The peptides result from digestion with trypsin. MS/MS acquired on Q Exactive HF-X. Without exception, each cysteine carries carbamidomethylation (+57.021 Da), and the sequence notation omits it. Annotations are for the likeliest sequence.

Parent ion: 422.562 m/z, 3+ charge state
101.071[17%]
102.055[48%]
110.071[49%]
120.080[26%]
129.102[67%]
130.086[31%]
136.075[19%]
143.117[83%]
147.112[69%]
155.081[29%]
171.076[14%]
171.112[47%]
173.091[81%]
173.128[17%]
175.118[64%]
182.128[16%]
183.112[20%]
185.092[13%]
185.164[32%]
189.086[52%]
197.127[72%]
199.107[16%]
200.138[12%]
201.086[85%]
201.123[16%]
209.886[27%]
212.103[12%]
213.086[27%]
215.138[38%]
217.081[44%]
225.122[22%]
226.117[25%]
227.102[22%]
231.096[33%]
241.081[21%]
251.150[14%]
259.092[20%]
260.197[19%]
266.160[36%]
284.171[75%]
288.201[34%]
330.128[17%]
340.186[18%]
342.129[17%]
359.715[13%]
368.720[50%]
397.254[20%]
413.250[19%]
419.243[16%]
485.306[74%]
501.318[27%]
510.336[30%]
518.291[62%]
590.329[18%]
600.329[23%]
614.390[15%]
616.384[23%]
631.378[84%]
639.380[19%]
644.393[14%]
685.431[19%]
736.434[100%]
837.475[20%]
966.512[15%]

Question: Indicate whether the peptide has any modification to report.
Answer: Modifications to report: none.

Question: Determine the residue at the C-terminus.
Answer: The residue is lysine (K).

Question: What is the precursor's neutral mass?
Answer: Using (m/z − 1.00728) × 3, the mass is 1264.664 Da.

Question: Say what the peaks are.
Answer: 147.112 (y1), 284.171 (y2), 397.254 (y3), 510.336 (y4), 639.380 (y5), 736.434 (y6), 368.720 (y6(2+)), 837.475 (y7), 419.243 (y7(2+)), 171.112 (b2), 129.102 (y1-H2O), 130.086 (y1-NH3), 266.160 (y2-H2O), 359.715 (y6-H2O(2+)), 143.117 (a2), 330.128 (int AEE), 340.186 (int PEL), 590.329 (int PELIH), 102.055 (E immonium), 110.071 (H immonium)

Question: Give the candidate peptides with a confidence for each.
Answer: VAEETPELIHK
Certainty: 0.99

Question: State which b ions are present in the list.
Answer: b2.

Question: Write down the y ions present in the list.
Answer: y1, y2, y3, y4, y5, y6 and y7.